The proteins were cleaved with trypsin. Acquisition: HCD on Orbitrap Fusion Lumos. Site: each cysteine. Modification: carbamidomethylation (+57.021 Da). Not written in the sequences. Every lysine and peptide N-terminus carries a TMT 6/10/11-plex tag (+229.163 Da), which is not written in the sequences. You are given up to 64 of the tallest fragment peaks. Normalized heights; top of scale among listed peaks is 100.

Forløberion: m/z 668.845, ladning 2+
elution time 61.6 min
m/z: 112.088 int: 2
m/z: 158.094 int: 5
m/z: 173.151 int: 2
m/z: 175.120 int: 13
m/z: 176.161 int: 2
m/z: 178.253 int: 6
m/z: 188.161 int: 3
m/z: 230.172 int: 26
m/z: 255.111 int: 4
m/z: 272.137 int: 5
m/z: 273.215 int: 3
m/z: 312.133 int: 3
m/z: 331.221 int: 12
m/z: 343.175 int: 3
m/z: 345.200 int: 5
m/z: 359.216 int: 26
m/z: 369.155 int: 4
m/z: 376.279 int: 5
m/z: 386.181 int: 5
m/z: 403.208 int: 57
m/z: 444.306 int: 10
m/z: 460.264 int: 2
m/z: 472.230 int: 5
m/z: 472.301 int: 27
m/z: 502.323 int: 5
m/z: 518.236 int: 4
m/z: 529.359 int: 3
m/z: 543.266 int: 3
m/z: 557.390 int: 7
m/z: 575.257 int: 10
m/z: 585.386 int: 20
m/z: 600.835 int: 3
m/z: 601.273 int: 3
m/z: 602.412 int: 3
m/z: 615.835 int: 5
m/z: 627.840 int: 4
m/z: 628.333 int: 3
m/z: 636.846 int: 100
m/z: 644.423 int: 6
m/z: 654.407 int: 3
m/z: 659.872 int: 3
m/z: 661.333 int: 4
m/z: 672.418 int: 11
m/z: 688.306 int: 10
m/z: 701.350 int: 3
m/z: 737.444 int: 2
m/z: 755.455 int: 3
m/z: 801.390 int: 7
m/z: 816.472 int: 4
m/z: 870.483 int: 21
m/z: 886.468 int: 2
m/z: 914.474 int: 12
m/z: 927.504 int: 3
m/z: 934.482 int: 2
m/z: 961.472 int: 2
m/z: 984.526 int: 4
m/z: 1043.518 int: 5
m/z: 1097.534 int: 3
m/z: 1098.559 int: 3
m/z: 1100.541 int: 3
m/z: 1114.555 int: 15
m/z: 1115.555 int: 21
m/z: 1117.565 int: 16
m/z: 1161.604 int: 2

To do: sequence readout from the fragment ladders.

Given a precursor m/z of 668.845 and a charge of 2+, the neutral mass equals 1335.675 Da.

Take water plus a proton (19.018) as the start and read the y series from the C-terminus:
y1 175.120: +156.102 = R
y 403.208: +228.088 = possibly M + P, or N + N (order not shown)
y 518.236: +115.028 = maybe D
Difference between MH+ and the last y ion: 818.45 = an unread stretch

Start at 1.007 (a proton) and follow the b series from the N-terminus:
b1 359.216: +358.209 = E with the terminal +229.16
b2 472.301: +113.085 = L/I
b3 585.386: +113.085 = L/I
b4 672.418: +87.032 = S
b6 934.482: +262.064 = possibly D + M(+15.99), or M + M (order not shown)

From b 672.418, y 518.236 and the neutral mass: 147.04 = M(+15.99)

Putting the steps together: ELLSM(ox)<115.028><228.088>R. This is not a full sequence. Each L may be isoleucine.

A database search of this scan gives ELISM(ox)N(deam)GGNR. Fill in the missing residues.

115.028 Da is N(deam), whose residues add up to 115.027.
228.088 Da is GGN, whose residues add up to 228.086.
The peptide's calculated mass is 1335.666 Da.

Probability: 0.99
Fragment annotation: Imm-R-NH3 = 112.088; y1-NH3 = 158.094; y1 = 175.120; intact tag = 230.172; y2-NH3 = 272.137; a1 = 331.221; b1 = 359.216; y4-NH3 = 386.181; y4 = 403.208; a2 = 444.306; b2 = 472.301; y5 = 518.236; a3 = 557.390; b3 = 585.386; y6-CH4SO = 601.273; p-CH4SO 2+ = 636.846; a4 = 644.423; b4-H2O = 654.407; b4 = 672.418; y7-CH4SO = 688.306; b5-CH4SO = 755.455; y8-CH4SO = 801.390; b6-CH4SO = 870.483; y9-CH4SO = 914.474; b7-CH4SO = 927.504; b6 = 934.482; b8-CH4SO = 984.526